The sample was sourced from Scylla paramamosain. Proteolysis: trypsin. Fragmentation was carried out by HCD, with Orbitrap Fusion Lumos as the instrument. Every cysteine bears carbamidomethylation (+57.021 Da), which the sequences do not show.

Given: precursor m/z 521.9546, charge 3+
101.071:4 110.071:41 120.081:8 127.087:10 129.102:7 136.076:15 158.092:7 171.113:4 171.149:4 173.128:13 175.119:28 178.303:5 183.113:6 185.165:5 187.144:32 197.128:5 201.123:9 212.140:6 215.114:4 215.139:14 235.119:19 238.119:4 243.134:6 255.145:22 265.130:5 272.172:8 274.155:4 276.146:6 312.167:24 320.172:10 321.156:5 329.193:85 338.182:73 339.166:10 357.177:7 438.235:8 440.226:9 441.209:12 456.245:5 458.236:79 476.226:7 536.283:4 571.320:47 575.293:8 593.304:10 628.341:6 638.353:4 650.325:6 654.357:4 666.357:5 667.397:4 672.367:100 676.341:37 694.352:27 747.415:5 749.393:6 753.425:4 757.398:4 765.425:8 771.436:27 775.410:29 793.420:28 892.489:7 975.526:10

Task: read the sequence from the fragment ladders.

The precursor appears at m/z 521.9546 with charge 3+; its neutral mass is 1562.842 Da.

Reading the y ions from the C-terminus, with water plus a proton (19.018) as the start:
y1 175.119: +156.101 = R
y2 272.172: +97.053 = P
y3 329.193: +57.021 = G
y4 458.236: +129.043 = E
y5 571.320: +113.084 = L/I
y6 672.367: +101.047 = T
y7 771.436: +99.069 = V
Last y ion to MH+: 792.41 = a gap that this step does not resolve

In the b series, reading runs from the N-terminus and begins at a proton (1.007):
b2 201.123: +200.116 = a gap consistent with L/I + S, or T + V
b3 338.182: +137.059 = H
b5 536.283: +198.101 = a gap consistent with P + T
b6 593.304: +57.021 = G
b7 694.352: +101.048 = T
b8 793.420: +99.068 = V
b9 892.489: +99.069 = V

That gives [200.116 Da]H[198.101 Da]GTVVTLEGPR; these steps do not settle the rest. Leu and Ile weigh the same, so both are written L.

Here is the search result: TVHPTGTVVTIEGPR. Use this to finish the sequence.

TV accounts for the 200.116 gap (calc. 200.116).
PT accounts for the 198.101 gap (calc. 198.100).
Calculated mass 1562.842 Da; observed 1562.842 Da.

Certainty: 99%
Explained peaks: 110.071 immonium H, 158.092 y1-NH3, 173.128 a2, 175.119 y1, 183.113 b2-H2O, 187.144 internal TI-CO, 197.128 internal TI-H2O, 201.123 b2, 215.139 internal TI, 235.119 internal HP, 243.134 internal IE, 255.145 y2-NH3, 272.172 y2, 312.167 y3-NH3, 320.172 b3-H2O, 329.193 y3, 338.182 b3, 357.177 internal PTGT, 440.226 y4-H2O, 441.209 y4-NH3, 456.245 internal PTGTV, 458.236 y4, 536.283 b5, 571.320 y5, 575.293 b6-H2O, 593.304 b6, 654.357 y6-H2O, 666.357 a7, 672.367 y6, 676.341 b7-H2O, 694.352 b7, 753.425 y7-H2O, 765.425 a8, 771.436 y7, 775.410 b8-H2O, 793.420 b8, 892.489 b9, 975.526 b10-H2O